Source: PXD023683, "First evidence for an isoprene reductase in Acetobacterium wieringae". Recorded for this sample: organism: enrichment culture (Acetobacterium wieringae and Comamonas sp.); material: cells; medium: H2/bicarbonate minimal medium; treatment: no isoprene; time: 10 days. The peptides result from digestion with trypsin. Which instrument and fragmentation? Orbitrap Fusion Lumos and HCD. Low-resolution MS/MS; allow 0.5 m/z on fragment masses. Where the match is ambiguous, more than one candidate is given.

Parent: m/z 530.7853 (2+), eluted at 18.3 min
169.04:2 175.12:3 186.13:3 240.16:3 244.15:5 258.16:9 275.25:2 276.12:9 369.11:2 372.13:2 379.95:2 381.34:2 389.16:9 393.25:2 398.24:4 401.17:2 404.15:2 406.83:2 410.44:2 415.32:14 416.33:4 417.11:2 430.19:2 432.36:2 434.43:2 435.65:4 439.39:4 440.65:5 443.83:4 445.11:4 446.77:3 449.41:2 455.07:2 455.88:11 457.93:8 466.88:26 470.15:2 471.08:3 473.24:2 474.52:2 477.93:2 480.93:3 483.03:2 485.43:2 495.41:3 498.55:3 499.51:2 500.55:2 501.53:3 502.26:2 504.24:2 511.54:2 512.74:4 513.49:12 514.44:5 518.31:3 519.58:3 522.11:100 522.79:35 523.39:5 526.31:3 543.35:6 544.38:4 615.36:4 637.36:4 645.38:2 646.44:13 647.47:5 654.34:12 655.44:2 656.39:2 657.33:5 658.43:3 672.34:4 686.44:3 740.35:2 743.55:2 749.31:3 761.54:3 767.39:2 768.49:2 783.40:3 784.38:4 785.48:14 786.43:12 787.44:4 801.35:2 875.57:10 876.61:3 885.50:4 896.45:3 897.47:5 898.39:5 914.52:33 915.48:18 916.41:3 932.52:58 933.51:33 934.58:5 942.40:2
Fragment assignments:
186.13	b2
258.16	y2-H2O
276.12	y2
389.16	y3
398.24	b4-NH3
415.32	b4
416.33	b4 isotope
457.93	b8^2+ or y8-H2O^2+
466.88	y8^2+
518.31	y4
522.11	precursor-H2O^2+
526.31	b5-NH3
543.35	b5
646.44	y5
647.47	y5 isotope
654.34	b6-H2O
672.34	b6
761.54	y6
768.49	b7-NH3
785.48	b7
875.57	y7
876.61	y7 isotope
896.45	b8-H2O
897.47	b8-NH3
914.52	b8
932.52	y8
933.51	y8 isotope
Match: KGNDKELEK, 99%
Mods: none
Mass error: +0.0 ppm
Observed mass: 1059.556 Da
Stretches of unproven order: none